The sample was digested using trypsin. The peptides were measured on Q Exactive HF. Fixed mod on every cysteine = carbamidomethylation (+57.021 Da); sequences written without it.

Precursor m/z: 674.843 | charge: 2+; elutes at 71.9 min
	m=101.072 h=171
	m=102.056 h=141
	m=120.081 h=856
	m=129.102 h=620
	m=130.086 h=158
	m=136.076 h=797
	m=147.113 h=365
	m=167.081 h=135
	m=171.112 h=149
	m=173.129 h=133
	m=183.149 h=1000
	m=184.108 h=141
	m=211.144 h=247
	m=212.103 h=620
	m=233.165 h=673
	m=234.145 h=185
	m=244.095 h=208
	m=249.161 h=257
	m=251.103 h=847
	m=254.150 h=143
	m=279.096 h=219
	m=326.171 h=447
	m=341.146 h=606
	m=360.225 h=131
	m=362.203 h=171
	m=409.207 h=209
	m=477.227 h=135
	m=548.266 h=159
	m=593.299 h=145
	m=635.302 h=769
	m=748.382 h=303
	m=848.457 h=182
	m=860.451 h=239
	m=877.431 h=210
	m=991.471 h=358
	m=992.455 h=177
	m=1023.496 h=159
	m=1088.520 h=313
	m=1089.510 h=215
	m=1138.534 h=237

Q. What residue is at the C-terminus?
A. Lysine (K).

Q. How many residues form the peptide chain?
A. It contains 12 residues.

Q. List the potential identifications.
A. LFPNEISADQSK
Assignment confidence: 99%

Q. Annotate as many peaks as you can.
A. 147.113 is y1, 234.145 is y2, 362.203 is y3, 477.227 is y4, 548.266 is y5, 635.302 is y6, 748.382 is y7, 877.431 is y8, 991.471 is y9, 1088.520 is y10, 129.102 is y1-H2O, 130.086 is y1-NH3, 233.165 is a2, 341.146 is int(PNE), 101.072 is imm. Q, 102.056 is imm. E, 120.081 is imm. F

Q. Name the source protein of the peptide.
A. Phytoene dehydrogenase (LOC100127420, I1LN47), residues 473 to 484 (shared; other genes: 1).

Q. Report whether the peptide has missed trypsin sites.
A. Zero.

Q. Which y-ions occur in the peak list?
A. y1, y2, y3, y4, y5, y6, y7, y8, y9 and y10.

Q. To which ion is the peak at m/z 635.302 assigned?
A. You are looking at y6 at m/z 635.302, which corresponds to the last 6 residues (SADQSK), charge 1+.